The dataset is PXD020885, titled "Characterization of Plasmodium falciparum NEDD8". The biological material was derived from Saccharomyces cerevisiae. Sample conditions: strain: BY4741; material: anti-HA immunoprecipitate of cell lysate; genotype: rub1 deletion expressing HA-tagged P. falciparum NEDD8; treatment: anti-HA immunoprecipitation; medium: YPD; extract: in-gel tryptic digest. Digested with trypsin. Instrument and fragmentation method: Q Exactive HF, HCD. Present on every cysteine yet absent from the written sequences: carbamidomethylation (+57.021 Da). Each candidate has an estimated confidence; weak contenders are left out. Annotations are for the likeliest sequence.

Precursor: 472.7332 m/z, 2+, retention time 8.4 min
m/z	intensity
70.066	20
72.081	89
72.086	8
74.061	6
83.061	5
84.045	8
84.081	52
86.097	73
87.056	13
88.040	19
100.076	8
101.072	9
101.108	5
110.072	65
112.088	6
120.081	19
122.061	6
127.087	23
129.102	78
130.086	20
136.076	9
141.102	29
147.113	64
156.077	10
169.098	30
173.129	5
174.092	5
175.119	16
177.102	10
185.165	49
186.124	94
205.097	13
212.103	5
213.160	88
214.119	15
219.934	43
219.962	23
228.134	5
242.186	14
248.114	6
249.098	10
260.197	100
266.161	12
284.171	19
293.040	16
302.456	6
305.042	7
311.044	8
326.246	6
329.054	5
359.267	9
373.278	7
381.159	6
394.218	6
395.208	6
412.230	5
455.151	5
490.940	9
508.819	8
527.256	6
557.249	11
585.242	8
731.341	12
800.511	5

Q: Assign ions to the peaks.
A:
| m/z | ion |
|---|---|
| 186.12 | a(2) |
| 72.08 | V immonium |
| 129.10 | y(1)-H2O |
| 110.07 | H immonium |
| 147.11 | y(1) |
| 84.08 | K-NH3 immonium |
| 130.09 | y(1)-NH3 |
| 284.17 | y(2) |
| 88.04 | D immonium |
| 120.08 | F immonium |
| 214.12 | b(2) |
| 87.06 | a(1) |
| 731.34 | y(6) |
| 266.16 | y(2)-H2O |
| 101.07 | Q immonium |
| 84.05 | Q-NH3 immonium |
| 395.21 | y(3)-NH3 |
| 527.26 | y(4) |
| 394.22 | y(3)-H2O |
| 101.11 | K immonium |
| 412.23 | y(3) |

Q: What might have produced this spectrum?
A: NVGFDQHK
P(correct): 99%
Other contenders: none

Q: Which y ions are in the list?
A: y1, y2, y3, y4 and y6.

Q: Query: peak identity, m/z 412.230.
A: m/z 412.230 is due to y(3), that is, the last 3 residues (QHK), charge 1+.